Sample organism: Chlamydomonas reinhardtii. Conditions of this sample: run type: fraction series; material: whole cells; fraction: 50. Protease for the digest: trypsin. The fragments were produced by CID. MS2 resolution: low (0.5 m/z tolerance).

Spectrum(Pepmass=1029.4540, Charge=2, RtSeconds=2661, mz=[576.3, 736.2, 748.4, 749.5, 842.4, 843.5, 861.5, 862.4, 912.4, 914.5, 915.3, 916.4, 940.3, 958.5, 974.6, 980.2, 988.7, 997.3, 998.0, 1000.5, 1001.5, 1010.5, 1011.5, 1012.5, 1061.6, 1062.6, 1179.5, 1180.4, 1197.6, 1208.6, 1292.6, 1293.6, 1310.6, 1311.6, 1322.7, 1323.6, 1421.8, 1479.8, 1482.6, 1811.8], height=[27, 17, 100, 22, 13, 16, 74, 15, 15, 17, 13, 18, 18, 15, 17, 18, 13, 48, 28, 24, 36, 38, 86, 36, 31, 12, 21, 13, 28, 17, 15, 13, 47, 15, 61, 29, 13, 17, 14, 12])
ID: VM[Oxidation]DC[Carbamidomethyl]DVNM[Oxidation]SIIGDGC[Carbamidomethyl]VIK
Match probability: 99%
PTMs: oxidation on M2, carbamidomethylation on C4, oxidation on M8 and carbamidomethylation on C15
Chemical formula: C82H140N22O31S4
Protein match: Glucose-1-phosphate adenylyltransferase (STA6, Q9LLL6)
Peak annotations:
576.3: y5
736.2: b6
748.4: y7
749.5: y7 13C
843.5: y8-H2O
861.5: y8
862.4: y8 13C
974.6: y9
980.2: y17^2+ or b8-NH3
997.3: b8
1061.6: y10
1062.6: y10 13C
1179.5: b10-H2O
1197.6: b10
1208.6: y11
1292.6: b11-H2O
1310.6: b11
1311.6: b11 13C
1322.7: y12
1323.6: y12 13C
1421.8: y13
1482.6: b13
1811.8: y16